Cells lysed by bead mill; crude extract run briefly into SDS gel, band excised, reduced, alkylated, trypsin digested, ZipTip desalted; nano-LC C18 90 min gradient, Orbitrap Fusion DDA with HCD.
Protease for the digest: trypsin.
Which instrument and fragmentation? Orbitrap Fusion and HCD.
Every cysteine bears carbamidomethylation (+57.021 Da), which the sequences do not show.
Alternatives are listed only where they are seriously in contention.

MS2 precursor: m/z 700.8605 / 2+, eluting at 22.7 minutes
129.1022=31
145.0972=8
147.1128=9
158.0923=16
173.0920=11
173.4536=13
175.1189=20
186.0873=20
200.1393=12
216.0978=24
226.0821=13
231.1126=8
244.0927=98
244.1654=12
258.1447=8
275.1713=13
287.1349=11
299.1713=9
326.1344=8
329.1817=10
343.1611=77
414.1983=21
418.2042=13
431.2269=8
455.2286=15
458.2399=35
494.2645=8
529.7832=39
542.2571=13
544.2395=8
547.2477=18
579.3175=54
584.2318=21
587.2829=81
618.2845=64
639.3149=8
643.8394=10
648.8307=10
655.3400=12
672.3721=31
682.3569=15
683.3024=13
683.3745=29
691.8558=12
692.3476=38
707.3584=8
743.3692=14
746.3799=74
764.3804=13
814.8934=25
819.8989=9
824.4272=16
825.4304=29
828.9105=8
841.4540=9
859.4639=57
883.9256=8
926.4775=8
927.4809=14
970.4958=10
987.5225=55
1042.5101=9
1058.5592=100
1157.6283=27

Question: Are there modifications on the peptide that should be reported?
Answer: No reportable modification.

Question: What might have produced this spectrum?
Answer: {"NEVAQLKAENER": 0.99}

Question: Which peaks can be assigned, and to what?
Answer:
y1-NH3	158.09
y1	175.12
internal-KA	200.14
a2	216.10
b2-H2O	226.08
b2	244.09
y2-NH3	287.13
internal-VAQ	299.17
b3-NH3	326.13
internal-KAE	329.18
b3	343.16
b4	414.20
y3	418.20
y8++	494.26
y9++	529.78
b5	542.26
y4	547.25
y10++	579.32
y5	618.28
y11++	643.84
b6	655.34
precursor-H2O++	691.86
precursor-NH3++	692.35
y6	746.38
y7-H2O	841.45
y7	859.46
y8-NH3	970.50
y8	987.52
y9	1058.56
y10	1157.63

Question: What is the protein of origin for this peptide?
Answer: Methyl-accepting chemotaxis sensory transducer (SMUL_2806, A0AA86APJ2, Sulfurospirillum multivorans), residues 16 to 27.

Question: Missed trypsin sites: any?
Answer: The enzyme failed to cut after K7, giving a count of 1.

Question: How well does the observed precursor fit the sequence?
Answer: The error is +0.6 ppm, given a calculated m/z of 700.8601.

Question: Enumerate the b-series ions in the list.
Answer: b2, b3, b4, b5 and b6.